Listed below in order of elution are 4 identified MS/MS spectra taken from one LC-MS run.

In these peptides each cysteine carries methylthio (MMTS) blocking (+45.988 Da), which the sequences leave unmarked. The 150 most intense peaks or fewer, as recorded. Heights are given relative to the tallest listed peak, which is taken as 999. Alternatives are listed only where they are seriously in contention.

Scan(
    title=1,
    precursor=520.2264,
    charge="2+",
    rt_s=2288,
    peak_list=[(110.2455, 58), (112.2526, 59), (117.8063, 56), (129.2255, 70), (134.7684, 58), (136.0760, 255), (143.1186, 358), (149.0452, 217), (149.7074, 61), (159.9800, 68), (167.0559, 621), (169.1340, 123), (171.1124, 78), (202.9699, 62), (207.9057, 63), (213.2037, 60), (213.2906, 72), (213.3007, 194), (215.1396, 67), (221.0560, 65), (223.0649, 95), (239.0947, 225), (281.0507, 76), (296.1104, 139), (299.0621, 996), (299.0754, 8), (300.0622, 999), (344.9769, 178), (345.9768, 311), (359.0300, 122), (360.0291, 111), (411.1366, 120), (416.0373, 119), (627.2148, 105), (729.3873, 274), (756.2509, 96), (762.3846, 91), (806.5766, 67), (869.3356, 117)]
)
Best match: GLLESEDCK (90%)
Intensity explained: 15%
Explained peaks:
  143.1186 a(2)
  171.1124 b(2)
  296.1104 y(2)
  411.1366 y(3)
  627.2148 y(5)
  756.2509 y(6)
  869.3356 y(7)

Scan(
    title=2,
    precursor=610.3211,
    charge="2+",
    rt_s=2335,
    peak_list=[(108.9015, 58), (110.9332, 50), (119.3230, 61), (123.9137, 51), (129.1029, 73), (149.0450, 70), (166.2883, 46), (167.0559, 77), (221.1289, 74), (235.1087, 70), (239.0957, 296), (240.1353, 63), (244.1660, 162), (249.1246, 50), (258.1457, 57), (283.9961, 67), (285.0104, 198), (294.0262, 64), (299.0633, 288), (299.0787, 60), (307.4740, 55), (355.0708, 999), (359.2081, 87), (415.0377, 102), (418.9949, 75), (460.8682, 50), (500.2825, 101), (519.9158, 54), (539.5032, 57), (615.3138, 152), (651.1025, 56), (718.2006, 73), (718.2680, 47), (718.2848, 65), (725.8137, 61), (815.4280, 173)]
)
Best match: VGTFSLDAANPK (90%)
Intensity explained: 19%; Source protein: Laminin subunit alpha-5 (Lama5, Q61001); Organism: Mus musculus
Explained peaks:
  129.1029 a(2)
  240.1353 b(3)-H2O
  244.1660 y(2)
  258.1457 b(3)
  500.2825 y(5)
  615.3138 y(6)
  815.4280 y(8)

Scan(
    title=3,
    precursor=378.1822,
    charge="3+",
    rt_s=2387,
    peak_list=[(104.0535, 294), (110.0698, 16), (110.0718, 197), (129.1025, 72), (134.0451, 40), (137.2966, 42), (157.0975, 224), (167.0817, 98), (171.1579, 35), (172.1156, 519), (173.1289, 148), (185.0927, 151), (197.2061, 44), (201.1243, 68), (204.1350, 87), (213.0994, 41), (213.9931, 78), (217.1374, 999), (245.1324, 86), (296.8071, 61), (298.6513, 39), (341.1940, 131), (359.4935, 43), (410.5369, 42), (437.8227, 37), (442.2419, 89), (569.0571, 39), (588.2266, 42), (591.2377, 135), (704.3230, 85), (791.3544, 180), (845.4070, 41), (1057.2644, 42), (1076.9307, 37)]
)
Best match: MIPSLCTHGK (99%)
Intensity explained: 73%; Source protein: Fibrillin-1 (Fbn1, Q61554); Organism: Mus musculus
Explained peaks:
  104.0535 imm(M)
  110.0718 imm(H)
  129.1025 y(1)-H2O
  157.0975 internal PS-CO
  167.0817 internal PS-H2O
  173.1289 internal SL-CO
  185.0927 internal PS
  201.1243 internal SL
  204.1350 y(2)
  217.1374 a(2)
  245.1324 b(2)
  296.8071 y(8)³⁺
  341.1940 y(3)
  442.2419 y(4)
  591.2377 y(5)
  704.3230 y(6)
  791.3544 y(7)

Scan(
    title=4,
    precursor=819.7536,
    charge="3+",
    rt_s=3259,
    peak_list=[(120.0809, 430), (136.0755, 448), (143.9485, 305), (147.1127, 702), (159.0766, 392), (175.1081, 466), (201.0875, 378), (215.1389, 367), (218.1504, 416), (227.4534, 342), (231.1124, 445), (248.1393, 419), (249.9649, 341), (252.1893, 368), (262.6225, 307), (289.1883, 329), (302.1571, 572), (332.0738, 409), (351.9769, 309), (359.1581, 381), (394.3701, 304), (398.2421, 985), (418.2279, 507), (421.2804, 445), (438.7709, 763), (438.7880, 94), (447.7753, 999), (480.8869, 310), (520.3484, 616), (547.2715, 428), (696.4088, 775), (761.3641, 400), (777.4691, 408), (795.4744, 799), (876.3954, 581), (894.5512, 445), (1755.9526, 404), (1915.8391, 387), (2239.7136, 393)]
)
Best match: QFPPILVVLASAESEDDVEEAAK (90%)
Intensity explained: 44%
Explained peaks:
  120.0809 imm(F)
  147.1127 y(1)
  218.1504 y(2)
  248.1393 a(2)
  289.1883 y(3)
  359.1581 internal ASAE
  418.2279 y(4)
  421.2804 internal PPIL
  520.3484 internal PPILV
  547.2715 y(5)
  696.4088 b(6)
  761.3641 y(7)
  777.4691 b(7)-H2O
  795.4744 b(7)
  876.3954 y(8)
  894.5512 b(8)

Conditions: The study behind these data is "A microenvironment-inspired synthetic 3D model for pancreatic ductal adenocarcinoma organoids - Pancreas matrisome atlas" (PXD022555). The sample comes from Mus musculus. The enzyme used for digestion was trypsin. What were the spectra measured on? Q Exactive HF-X.